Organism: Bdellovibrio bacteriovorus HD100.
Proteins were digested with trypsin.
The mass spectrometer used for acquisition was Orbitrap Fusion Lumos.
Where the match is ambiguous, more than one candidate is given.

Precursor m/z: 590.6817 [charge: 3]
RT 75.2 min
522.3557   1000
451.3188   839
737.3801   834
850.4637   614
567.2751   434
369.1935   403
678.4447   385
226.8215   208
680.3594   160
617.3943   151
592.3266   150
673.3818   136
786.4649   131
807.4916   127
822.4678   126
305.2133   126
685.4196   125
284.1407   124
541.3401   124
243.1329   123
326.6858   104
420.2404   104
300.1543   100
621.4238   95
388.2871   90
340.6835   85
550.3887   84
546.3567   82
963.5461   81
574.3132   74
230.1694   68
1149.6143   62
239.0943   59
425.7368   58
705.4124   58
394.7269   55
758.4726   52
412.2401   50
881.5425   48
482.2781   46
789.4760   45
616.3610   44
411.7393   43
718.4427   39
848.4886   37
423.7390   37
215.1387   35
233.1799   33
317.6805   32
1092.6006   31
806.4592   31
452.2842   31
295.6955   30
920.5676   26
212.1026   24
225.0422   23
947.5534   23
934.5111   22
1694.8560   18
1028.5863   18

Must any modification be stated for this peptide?
Yes, this peptide carries a TMTpro tag on the N-terminus, oxidation on M2 and a TMTpro tag on K11.

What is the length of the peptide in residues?
The peptide is 11 residues long.

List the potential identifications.
[TMTpro]-DM[Oxidation]IGILEGVAK[TMTpro]
Confidence: 0.99

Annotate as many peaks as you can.
int LE-28: 215.1387
int LE: 243.1329
int LEG: 300.1543
cleaved tag: 305.2133
b1: 420.2404
y1: 451.3188
y2: 522.3557
b2: 567.2751
b3-64: 616.3610
y3: 621.4238
b4-64: 673.3818
y4: 678.4447
b3: 680.3594
b4: 737.3801
b5-64: 786.4649
y5-18: 789.4760
y5: 807.4916
a5: 822.4678
b5: 850.4637
y6: 920.5676
b6: 963.5461
b7-64: 1028.5863
b8: 1149.6143